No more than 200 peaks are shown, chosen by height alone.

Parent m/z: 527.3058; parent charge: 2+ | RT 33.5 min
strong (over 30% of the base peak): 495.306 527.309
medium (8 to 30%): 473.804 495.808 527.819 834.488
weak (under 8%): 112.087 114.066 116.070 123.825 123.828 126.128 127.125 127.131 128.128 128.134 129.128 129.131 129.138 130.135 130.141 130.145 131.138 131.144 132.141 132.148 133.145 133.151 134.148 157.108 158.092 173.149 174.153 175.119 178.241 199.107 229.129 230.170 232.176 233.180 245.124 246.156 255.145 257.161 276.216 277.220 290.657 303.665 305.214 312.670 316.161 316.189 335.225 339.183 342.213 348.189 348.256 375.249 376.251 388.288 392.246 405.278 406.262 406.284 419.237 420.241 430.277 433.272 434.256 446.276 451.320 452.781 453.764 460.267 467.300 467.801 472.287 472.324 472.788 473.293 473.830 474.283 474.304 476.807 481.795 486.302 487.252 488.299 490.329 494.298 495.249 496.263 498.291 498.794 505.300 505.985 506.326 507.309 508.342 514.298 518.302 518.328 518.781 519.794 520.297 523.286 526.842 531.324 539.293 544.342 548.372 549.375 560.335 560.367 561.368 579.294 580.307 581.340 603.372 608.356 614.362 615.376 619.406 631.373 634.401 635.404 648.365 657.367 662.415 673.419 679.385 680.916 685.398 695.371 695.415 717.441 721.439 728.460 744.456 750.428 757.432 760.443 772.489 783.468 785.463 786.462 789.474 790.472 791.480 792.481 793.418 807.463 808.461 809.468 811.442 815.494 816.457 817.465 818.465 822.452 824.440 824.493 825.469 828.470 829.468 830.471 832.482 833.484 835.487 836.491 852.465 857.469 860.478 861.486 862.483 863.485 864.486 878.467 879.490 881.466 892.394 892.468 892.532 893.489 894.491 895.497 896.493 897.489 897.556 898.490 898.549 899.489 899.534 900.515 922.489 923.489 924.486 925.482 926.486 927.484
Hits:
- (+304.21)-AM(+15.99)TALAR 90%
Mods: a TMTpro tag on the N-terminus and oxidation on M2; Molecular formula: C38[13C]7H81N11[15N]2O13S; Monoisotopic mass: 1052.5973 Da; Error: -0.2 ppm; Share of listed intensity explained: 64%; Bonds covered: 6 of 6; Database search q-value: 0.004; Protein match: Pre-mRNA-splicing factor ISY1 homolog (ISY1, Q9ULR0); Location: 8-14; Taxon: Homo sapiens; Precursor neutral mass: 1052.597 Da; Stretches of unproven order: none
Fragment ions: parent-CH4SO++ (495.306); parent++ (527.309); parent-CH4SO++ isotope (495.808); tag reporter (127.125); tag reporter (126.128); tag reporter (129.131); tag reporter (128.128); tag reporter (127.131); tag reporter (130.135); tag reporter (128.134); tag reporter (131.138); tag reporter (130.141); tag reporter (132.141); tag reporter (129.138); tag reporter (131.144); tag reporter (133.145); tag reporter (134.148); y1 (175.119); tag reporter (132.148); tag reporter (133.151); b4-CH4SO (631.373); b4 (695.371); y4 (430.277); whole tag (305.214); b6-CH4SO (815.494); b5 (808.461); y2-NH3 (229.129); b1 (376.251); b5-CH4SO (744.456); a1 (348.256); y5-NH3 (514.298); y1-NH3 (158.092); parent-H2O++ (518.302); b6-H2O (861.486); b6 (879.490); y5 (531.324); y3-NH3 (342.213); b6-H2O isotope (862.483); imm(R-NH3) (112.087); y6-CH4SO (614.362); y2 (246.156); b2 (523.286); b3-CH4SO (560.335); tag reporter (130.145); y1-H2O (157.108); tag reporter (129.128); b5 isotope (809.468); y5-H2O++ (257.161)

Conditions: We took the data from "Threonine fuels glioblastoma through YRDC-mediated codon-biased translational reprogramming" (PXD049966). The analysed material came from Homo sapiens. Cleavage enzyme: trypsin. Measured on Orbitrap Fusion Lumos (HCD).